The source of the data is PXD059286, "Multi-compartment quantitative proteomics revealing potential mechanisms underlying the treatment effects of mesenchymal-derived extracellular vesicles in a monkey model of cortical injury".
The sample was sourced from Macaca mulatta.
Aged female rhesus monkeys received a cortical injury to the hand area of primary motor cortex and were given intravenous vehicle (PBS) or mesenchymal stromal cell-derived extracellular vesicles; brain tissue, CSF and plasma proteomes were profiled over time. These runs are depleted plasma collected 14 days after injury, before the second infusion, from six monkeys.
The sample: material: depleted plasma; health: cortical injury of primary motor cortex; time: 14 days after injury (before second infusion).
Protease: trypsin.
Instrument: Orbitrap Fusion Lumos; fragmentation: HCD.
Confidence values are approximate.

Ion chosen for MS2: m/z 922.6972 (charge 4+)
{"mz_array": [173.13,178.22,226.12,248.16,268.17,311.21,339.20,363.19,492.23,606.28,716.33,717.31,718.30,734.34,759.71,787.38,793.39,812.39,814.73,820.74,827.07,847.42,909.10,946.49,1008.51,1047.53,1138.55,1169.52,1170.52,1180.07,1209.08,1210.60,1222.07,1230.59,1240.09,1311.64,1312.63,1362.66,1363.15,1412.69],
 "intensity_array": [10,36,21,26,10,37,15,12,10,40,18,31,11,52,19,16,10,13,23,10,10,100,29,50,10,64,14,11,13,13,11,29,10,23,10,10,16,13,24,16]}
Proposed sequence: APGIWLLHC[+57.0215]HVTDHIHAGMETTYTVLQNEDTK [90%]
Precursor error: -0.4 ppm
Intensity explained: 71%
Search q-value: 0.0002
From protein: Ceruloplasmin (CP, A0A1D5QT32)
Position in protein: 1032-1063
Neutral mass: 3686.760 Da
Explained peaks:
ion	m/z
y2	248.16
y3	363.19
y4	492.23
y5	606.28
y6	734.34
y7	847.42
y8	946.49
y9	1047.53
y10	1210.60
y11	1311.64
y12	1412.69
b3	226.12
b4	339.20
b18^2	1008.51
b20^2	1138.55
y6-H2O	716.33
y6-NH3	717.31
b21-H2O^2	1180.07
b22-H2O^2	1230.59
b24-H2O^2	1362.66
a4	311.21
internal-PGI	268.17
b24-H2O^2 isotope	1363.15